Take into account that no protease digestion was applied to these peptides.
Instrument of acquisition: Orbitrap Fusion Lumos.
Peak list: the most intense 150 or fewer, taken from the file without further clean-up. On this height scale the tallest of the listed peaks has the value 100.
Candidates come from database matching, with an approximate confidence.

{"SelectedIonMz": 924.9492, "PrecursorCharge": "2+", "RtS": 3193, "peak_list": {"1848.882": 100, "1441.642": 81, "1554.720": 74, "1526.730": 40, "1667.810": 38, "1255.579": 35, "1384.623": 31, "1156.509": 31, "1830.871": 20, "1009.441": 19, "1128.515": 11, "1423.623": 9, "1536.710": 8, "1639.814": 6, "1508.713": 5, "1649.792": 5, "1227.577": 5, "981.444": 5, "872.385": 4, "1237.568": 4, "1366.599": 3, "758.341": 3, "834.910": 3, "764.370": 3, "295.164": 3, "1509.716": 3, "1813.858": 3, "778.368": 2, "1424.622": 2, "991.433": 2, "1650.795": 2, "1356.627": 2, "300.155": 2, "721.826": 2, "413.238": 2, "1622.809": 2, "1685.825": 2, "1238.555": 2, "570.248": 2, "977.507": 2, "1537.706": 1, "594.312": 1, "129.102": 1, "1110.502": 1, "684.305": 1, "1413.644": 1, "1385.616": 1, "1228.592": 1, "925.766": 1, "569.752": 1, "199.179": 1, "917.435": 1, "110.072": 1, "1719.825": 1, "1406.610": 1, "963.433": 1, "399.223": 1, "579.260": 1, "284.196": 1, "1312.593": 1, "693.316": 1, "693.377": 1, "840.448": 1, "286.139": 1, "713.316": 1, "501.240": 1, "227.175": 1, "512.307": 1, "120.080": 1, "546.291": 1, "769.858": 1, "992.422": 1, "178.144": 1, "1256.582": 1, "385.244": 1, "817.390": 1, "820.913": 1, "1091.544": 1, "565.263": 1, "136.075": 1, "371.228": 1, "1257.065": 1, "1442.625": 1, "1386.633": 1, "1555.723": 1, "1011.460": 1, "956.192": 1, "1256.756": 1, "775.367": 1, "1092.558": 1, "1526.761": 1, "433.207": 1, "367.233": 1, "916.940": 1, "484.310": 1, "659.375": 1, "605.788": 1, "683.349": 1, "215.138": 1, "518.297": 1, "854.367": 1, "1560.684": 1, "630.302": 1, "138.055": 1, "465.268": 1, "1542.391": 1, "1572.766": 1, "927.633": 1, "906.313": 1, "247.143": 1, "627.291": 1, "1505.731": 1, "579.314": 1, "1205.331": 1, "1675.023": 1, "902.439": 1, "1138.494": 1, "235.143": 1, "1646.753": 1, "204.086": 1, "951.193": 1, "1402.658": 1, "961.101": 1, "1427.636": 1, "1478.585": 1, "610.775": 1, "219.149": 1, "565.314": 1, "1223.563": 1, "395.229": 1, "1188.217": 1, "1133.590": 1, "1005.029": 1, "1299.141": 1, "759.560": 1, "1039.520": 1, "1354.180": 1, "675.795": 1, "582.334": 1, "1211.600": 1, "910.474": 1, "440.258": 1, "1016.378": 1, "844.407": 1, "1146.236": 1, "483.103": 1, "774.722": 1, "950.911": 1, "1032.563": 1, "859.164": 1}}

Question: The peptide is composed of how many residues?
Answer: The peptide is 15 residues long.

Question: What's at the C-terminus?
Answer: Tyrosine (Y).

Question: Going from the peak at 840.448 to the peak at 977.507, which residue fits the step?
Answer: Difference 137.059, in line with histidine (H) (residue mass 137.059).

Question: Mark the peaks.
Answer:
ion	m/z
precursor	1848.882
b12	1441.642
b13	1554.720
a13	1526.730
b14	1667.810
b10	1255.579
b11	1384.623
b9	1156.509
b8	1009.441
a9	1128.515
b12-18	1423.623
b13-18	1536.710
a14	1639.814
b14-18	1649.792
a10	1227.577
a8	981.444
b7	872.385
b10-18	1237.568
b11-18	1366.599
b6	758.341
y2	295.164
b12-18 13C	1424.622
b8-18	991.433
b14-18 13C	1650.795
a11	1356.627
internal EGL	300.155
internal EGLL	413.238
b10-17	1238.555
b9-17(2+)	570.248
y8	977.507
b13-18 13C	1537.706
y5	594.312
b11-17(2+)	684.305
a12	1413.644
b11 13C	1385.616
b9-18(2+)	569.752
internal LL-28	199.179
H immonium	110.072
internal VEGL	399.223
internal GLL	284.196
y6	693.377
y7	840.448
internal VEG	286.139
b4	501.240
internal LL	227.175
F immonium	120.080
b8-17	992.422
b10 13C	1256.582
y9	1091.544
Y immonium	136.075
b13 13C	1555.723
internal FVEG	433.207
b7-18	854.367
y4	465.268
internal FV	247.143
b9-18	1138.494
internal FV-28	219.149

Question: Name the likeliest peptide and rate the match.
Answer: ESQRQENHFVEGLLY (prob. 99%)

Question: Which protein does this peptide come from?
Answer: Delta(24)-sterol reductase (DHCR24, Q15392), residues 258 to 272.